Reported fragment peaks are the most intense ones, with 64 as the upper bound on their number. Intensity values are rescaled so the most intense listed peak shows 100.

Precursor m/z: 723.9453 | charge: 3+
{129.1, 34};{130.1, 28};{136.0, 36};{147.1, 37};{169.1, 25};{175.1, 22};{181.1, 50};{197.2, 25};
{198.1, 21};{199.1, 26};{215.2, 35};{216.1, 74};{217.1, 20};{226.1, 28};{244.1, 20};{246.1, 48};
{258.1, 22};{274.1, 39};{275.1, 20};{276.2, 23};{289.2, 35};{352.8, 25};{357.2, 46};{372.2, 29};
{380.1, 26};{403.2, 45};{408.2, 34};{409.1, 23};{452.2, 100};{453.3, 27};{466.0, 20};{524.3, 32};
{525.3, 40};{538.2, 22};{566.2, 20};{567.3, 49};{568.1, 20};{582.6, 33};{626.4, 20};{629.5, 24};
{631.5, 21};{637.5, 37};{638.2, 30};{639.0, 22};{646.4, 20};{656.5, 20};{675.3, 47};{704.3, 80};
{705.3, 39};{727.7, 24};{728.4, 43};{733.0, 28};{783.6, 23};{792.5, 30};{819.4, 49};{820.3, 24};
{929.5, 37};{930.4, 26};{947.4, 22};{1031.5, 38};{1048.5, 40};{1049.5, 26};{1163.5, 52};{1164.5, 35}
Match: SQGS[+79.9663]FEYQDTQDHDYGGR
P(correct): 98%
Molecular formula: C87H121N26O38P
Intensity explained: 42%
Source protein: Protein bassoon (Bsn, O88737)
Location: 1233-1250
Taxon: Mus musculus
Neutral mass: 2168.814 Da
Peak identities:
m/z 452.2: y4
m/z 704.3: y6
m/z 216.1: b2
m/z 1163.5: y10
m/z 819.4: y7
m/z 567.3: y5
m/z 1048.5: y9
m/z 705.3: y6 isotope
m/z 136.0: Y immonium
m/z 1164.5: y10 isotope
m/z 289.2: y3
m/z 582.6: y10++
m/z 792.5: y13++
m/z 453.3: y4 isotope
m/z 1049.5: y9 isotope
m/z 199.1: b2-NH3
m/z 352.8: y6++
m/z 727.7: y12++
m/z 820.3: y7 isotope
m/z 947.4: y8
m/z 175.1: y1
m/z 646.4: y11++
m/z 568.1: y5 isotope

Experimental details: Taxon: Mus musculus. The instrument in this experiment was Orbitrap Fusion Lumos. Fragment tolerance: 0.5 m/z.